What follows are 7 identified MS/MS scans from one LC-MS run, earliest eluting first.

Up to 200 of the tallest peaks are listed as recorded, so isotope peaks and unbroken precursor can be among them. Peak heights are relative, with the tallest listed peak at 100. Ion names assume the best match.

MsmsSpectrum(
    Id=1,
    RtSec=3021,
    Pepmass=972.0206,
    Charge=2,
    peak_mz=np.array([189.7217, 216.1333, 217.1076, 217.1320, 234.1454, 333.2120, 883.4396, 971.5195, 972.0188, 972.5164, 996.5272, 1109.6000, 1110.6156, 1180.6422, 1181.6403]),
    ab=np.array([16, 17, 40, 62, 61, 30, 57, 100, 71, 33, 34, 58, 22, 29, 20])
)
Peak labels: 216.13 = y(2)-H2O | 234.15 = y(2) | 333.21 = y(3) | 883.44 = b(7) | 971.52 = prec^2 | 972.02 = prec^2 M+1 | 972.52 = prec^2 M+2 | 996.53 = b(8) | 1109.60 = b(9) | 1180.64 = b(10) | 1181.64 = b(10) M+1
Possible peptides:
1. RQQNNIELIASENVVSK at M+1 (0.90)
Chemical formula: C81H140N26O29; Neutral mass: 1942.027 Da (M+1 peak); Order not shown by the fragments: R1-E7, S11-V14, S16-K17

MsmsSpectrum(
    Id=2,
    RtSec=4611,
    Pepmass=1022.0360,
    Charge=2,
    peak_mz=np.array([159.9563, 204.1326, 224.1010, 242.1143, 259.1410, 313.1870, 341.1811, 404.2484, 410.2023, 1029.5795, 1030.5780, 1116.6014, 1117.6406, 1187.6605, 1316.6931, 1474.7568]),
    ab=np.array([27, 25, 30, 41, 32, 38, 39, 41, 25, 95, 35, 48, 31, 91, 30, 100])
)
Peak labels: 204.13 = y(2) | 341.18 = internal PSGV | 404.25 = y(4) | 1029.58 = y(10) | 1030.58 = y(10) M+1 | 1116.60 = y(11) | 1187.66 = y(12) | 1316.69 = y(13) | 1474.76 = y(15)
Possible peptides:
1. DLPSGVSAEASPTTINVTVGK (0.90)
Chemical formula: C87H147N23O33; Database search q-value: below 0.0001; Neutral mass: 2042.057 Da; Order not shown by the fragments: D1-V6, S7-A8, P12-V17, T18-V19, G20-K21

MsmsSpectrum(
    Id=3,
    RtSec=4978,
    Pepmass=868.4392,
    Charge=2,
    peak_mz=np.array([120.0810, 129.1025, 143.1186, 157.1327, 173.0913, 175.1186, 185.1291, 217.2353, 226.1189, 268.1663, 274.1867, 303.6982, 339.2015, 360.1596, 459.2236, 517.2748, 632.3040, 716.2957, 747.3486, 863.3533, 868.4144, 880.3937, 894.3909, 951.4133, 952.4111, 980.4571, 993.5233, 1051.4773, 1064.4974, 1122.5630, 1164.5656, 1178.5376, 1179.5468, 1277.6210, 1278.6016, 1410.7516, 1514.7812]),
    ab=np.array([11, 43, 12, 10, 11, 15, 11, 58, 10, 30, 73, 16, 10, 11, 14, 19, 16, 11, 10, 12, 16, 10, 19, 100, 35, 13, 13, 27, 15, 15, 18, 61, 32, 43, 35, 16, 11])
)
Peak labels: 129.10 = y(1)-H2O | 360.16 = b(3) | 459.22 = b(4) | 980.46 = y(9) | 1051.48 = y(10) | 1164.57 = y(11)
Possible peptides:
1. IDMVILATESSVDQSK (0.90)
Chemical formula: C73H126N18O28S; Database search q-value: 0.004; Neutral mass: 1734.864 Da; Order not shown by the fragments: I1-M3, T8-K16
Likely also present: LATATVNLGFDDQDVR (2+), giving 175.12 = y(1) | 185.13 = b(2) | 274.19 = y(2) | 894.39 = y(7) | 951.41 = y(8) | 1064.50 = y(9) | 1178.54 = y(10)

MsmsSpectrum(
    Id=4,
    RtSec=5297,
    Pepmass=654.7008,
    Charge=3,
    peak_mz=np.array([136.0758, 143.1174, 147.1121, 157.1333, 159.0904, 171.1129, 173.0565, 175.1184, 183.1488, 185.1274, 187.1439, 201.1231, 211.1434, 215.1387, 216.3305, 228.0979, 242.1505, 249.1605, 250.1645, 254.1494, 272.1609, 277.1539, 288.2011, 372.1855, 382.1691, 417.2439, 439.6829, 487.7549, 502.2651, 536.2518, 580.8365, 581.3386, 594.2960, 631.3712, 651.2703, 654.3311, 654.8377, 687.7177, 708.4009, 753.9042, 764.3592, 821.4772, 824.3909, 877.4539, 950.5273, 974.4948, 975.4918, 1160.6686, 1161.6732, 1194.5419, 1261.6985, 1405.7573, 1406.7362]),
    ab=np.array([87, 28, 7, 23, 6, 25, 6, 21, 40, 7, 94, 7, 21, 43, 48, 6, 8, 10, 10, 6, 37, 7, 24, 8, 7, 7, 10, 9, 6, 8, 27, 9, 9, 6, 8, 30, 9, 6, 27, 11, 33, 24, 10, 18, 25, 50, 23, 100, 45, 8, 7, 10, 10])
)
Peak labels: 136.08 = imm(Y) | 143.12 = internal LG-CO | 157.13 = internal LA-CO | 171.11 = internal LG | 175.12 = y(1) | 183.15 = internal PL-CO | 185.13 = internal LA | 187.14 = a(2) | 211.14 = internal PL | 215.14 = b(2) | 242.15 = internal GLA | 249.16 = internal LY-CO | 254.15 = b(3)-H2O | 272.16 = b(3) | 277.15 = internal LY | 288.20 = y(2) | 417.24 = y(3) | 580.84 = y(9)^2 | 581.34 = y(9)^2 M+1 | 631.37 = y(10)^2 | 708.40 = y(5) | 753.90 = y(13)^2 | 821.48 = y(6) | 950.53 = y(7) | 1160.67 = y(9) | 1161.67 = y(9) M+1 | 1261.70 = y(10) | 1405.76 = y(12)
Possible peptides:
1. TLGLATGSTPLELYKEIR (0.99)
Chemical formula: C88H148N22O28; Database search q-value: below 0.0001; Neutral mass: 1961.081 Da; Order not shown by the fragments: T1-L2, L4-A5, G7-S8, P10-L11, Y14-K15

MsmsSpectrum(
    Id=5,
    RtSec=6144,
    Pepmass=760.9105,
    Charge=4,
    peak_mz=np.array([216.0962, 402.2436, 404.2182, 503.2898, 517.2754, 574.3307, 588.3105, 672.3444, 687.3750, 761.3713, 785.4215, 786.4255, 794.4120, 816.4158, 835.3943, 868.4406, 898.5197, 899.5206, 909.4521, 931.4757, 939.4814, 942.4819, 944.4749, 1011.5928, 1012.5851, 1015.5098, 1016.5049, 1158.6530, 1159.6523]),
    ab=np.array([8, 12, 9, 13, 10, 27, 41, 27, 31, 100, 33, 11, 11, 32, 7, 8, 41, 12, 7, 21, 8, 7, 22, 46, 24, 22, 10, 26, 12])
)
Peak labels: 402.24 = y(3) | 517.28 = y(4) | 588.31 = y(5) | 672.34 = b(6) | 687.38 = y(6) | 785.42 = b(7) | 786.43 = b(7) M+1 | 816.42 = y(7) | 898.52 = b(8) | 899.52 = b(8) M+1 | 944.47 = y(8) | 1011.59 = b(9) | 1015.51 = y(9) | 1016.50 = y(9) M+1 | 1158.65 = b(10) | 1159.65 = b(10) M+1
Possible peptides:
1. RFPGVDILLFPTKVQGEGAAQEVADNIR (0.90)
Chemical formula: C136H218N38O41; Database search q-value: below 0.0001; Neutral mass: 3039.613 Da; Order not shown by the fragments: R1-D6, P11-A19, N26-R28

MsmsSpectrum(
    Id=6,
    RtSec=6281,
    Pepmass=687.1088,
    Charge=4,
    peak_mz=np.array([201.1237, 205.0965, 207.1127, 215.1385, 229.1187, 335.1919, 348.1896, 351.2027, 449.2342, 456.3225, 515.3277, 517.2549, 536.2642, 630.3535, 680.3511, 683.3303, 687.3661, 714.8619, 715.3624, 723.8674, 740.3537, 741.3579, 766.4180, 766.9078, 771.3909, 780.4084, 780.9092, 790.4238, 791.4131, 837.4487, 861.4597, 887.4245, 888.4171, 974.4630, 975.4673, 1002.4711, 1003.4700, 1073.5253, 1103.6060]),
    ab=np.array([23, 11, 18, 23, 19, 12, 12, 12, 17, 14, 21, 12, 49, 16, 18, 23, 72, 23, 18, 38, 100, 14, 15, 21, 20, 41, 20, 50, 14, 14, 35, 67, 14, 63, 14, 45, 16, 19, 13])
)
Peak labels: 201.12 = internal LS | 205.10 = internal FG | 229.12 = internal LD | 348.19 = y(3) | 449.23 = y(4) | 536.26 = y(5) | 680.35 = b(12)^2 | 683.33 = y(6) | 714.86 = b(13)-H2O^2 | 715.36 = b(13)-H2O^2 M+1 | 723.87 = b(13)^2 | 740.35 = y(7) | 741.36 = y(7) M+1 | 780.41 = b(14)^2 | 780.91 = b(14)^2 M+1 | 887.42 = y(8) | 974.46 = y(9) | 975.47 = y(9) M+1 | 1073.53 = y(10)
Possible peptides:
1. VKSEETKELSLDSLIVSFGFSTSNK (0.90)
Chemical formula: C121H197N29O43; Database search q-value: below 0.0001; Neutral mass: 2744.406 Da; Order not shown by the fragments: V1-D12, S23-K25

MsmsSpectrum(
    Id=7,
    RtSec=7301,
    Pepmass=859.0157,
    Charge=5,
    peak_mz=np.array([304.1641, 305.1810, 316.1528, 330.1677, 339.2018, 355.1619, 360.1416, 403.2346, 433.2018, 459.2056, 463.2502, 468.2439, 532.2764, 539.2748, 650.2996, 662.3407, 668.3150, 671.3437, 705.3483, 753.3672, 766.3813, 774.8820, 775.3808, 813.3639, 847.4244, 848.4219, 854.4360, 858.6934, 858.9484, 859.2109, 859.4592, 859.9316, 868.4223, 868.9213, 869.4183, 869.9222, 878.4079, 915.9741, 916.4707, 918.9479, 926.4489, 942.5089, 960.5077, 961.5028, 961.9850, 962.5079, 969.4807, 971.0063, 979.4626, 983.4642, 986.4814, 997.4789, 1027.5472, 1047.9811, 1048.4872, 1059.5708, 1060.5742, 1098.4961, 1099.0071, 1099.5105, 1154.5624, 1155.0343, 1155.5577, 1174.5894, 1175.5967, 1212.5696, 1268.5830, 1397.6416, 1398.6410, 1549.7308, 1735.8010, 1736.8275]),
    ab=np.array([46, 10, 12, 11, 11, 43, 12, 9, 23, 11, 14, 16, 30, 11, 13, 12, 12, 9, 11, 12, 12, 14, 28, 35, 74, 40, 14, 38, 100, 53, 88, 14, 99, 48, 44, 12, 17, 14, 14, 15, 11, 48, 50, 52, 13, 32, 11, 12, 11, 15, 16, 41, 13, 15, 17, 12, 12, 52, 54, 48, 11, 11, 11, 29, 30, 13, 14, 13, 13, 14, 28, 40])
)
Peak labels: 305.18 = y(3) | 330.17 = b(3) | 339.20 = internal PQI | 355.16 = internal EPQ | 360.14 = internal TEE | 459.21 = b(4) | 468.24 = internal PQEL | 650.30 = y(6) | 813.36 = b(7) | 868.42 = y(15)^2 | 868.92 = y(15)^2 M+1 | 869.42 = y(15)^2 M+2 | 869.92 = y(15)^2 M+3 | 878.41 = y(8) | 918.95 = y(16)^2 | 926.45 = b(8) | 969.48 = a(9) | 979.46 = b(9)-H2O | 983.46 = y(17)^2 | 997.48 = b(9) | 1047.98 = y(18)^2 | 1048.49 = y(18)^2 M+1 | 1098.50 = y(19)^2 | 1099.01 = y(19)^2 M+1 | 1099.51 = y(19)^2 M+2 | 1155.03 = y(20)^2 | 1268.58 = y(11) | 1397.64 = y(12) | 1398.64 = y(12) M+1 | 1735.80 = y(15)
Possible peptides:
1. SIEEPQELAIDSLDVTQNITEETPQIEDFKVESEEASK (0.90)
Chemical formula: C183H292N44O74; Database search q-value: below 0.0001; Neutral mass: 4290.042 Da; Order not shown by the fragments: S1-E3, P5-E7, I10-N18, P24-I26, D28-K30, V31-E32, S33-E35, A36-K38

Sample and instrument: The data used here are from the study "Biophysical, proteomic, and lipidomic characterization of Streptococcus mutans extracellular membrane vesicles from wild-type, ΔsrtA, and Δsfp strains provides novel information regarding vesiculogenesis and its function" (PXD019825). Material from Streptococcus mutans serotype C was analysed. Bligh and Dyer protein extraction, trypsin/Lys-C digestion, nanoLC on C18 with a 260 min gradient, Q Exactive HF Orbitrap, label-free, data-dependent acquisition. Conditions of this sample: material: cytoplasmic membrane; medium: Terleckyj defined medium; genotype: srtA deletion. Cleavage enzyme: trypsin. Data were collected on Q Exactive HF.